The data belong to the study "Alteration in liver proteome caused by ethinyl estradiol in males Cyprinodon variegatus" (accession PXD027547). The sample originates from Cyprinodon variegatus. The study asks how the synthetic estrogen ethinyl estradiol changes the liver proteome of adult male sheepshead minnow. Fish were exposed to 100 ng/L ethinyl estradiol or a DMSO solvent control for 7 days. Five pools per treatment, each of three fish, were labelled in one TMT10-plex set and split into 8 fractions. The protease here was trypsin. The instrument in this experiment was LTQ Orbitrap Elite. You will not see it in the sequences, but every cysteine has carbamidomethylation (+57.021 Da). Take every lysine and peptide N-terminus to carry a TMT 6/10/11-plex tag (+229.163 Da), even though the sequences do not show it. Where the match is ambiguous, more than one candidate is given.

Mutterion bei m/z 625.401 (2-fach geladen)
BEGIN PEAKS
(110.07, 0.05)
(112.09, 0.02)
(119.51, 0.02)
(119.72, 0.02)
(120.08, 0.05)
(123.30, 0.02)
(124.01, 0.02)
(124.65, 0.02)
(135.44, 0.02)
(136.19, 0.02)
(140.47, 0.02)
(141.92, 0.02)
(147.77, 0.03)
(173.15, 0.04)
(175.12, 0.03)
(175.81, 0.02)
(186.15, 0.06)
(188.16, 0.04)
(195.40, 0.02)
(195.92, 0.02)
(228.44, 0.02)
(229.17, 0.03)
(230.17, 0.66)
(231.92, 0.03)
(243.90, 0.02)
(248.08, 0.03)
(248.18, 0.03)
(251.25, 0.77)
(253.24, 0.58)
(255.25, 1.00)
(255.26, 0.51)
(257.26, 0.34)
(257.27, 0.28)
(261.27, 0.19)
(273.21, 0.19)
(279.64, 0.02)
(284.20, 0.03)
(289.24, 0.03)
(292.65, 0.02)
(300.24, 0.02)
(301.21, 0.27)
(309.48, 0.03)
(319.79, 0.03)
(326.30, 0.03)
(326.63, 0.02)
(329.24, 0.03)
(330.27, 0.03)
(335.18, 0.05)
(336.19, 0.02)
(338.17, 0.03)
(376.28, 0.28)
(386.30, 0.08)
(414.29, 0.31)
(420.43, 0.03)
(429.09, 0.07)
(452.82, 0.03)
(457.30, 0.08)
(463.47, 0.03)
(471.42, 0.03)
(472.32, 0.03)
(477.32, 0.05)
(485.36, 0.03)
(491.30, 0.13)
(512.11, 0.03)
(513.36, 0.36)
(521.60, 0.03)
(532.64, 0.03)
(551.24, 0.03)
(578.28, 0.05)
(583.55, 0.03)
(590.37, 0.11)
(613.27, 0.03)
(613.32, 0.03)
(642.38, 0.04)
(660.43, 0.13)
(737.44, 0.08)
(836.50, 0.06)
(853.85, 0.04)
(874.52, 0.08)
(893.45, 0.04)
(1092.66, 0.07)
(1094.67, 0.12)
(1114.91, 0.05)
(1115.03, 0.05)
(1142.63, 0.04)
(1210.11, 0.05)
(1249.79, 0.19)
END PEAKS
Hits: {"ALVFVDK": "very high, 98%"}
Mods: only the fixed ones
Elemental formula: C54[13C]8H102N10[15N]2O14
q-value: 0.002
Precursor neutral mass: 1248.787 Da
Identified fragments: 230.17: tag ion, 513.36: b3, 414.29: b2, 376.28: y1, 301.21: b1, 1249.79: parent, 273.21: a1, 660.43: b4, 491.30: y2, 590.37: y3, 737.44: y4, 874.52: b6, 386.30: a2, 836.50: y5, 120.08: immonium F, 485.36: a3